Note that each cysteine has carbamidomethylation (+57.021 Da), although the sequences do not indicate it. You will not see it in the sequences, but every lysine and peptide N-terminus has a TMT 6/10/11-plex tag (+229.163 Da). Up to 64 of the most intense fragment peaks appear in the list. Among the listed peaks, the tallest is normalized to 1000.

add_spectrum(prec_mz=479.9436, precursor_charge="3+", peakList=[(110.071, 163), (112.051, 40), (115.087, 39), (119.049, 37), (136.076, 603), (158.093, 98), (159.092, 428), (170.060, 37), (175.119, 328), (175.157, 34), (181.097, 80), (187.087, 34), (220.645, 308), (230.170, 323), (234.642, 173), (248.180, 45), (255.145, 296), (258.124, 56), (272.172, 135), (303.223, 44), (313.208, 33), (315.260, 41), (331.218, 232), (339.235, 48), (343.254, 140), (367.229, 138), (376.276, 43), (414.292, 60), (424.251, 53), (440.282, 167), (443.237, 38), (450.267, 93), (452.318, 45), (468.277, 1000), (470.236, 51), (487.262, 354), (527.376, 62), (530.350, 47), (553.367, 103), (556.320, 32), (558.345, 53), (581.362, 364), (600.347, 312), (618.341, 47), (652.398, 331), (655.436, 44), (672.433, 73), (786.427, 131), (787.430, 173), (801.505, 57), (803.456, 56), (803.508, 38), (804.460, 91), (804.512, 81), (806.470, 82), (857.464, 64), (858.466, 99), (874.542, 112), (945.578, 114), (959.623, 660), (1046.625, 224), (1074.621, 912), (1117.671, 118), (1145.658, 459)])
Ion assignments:
* 110.071 = imm(H)
* 158.093 = y1-NH3
* 159.092 = imm(W)
* 175.119 = y1
* 230.170 = cleaved tag
* 234.642 = b2^2+
* 255.145 = y2-NH3
* 258.124 = internal AW
* 272.172 = y2
* 303.223 = a1
* 331.218 = b1
* 440.282 = a2
* 450.267 = b2-H2O
* 468.277 = b2
* 470.236 = y4-NH3
* 487.262 = y4
* 553.367 = a3
* 581.362 = b3
* 600.347 = y5
* 652.398 = b4
* 786.427 = y6
* 857.464 = y7
First choice: THLAWINTPR [firm]
PTMs: only the fixed ones
Molecular formula: C63[13C]4H105N18[15N]O16
Calculated monoisotopic mass: 1436.8091 Da
Measured neutral mass: 1436.809 Da
Cleavage: one end was not made by the enzyme
Order not fixed by the main ion series: N7-T8

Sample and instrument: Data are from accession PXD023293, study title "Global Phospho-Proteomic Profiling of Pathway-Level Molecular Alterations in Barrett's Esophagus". The material is from Homo sapiens. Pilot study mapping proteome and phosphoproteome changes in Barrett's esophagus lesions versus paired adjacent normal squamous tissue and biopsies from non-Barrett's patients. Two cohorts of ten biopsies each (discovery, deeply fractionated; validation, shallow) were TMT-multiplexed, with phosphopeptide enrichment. The sample: material: esophageal biopsy; multiplexed: Barrett's esophagus, paired adjacent normal and non-Barrett's control biopsies. Digestion protease: trypsin. These spectra were measured on Q Exactive HF-X. Note that fragments of known charge are reported as if singly charged.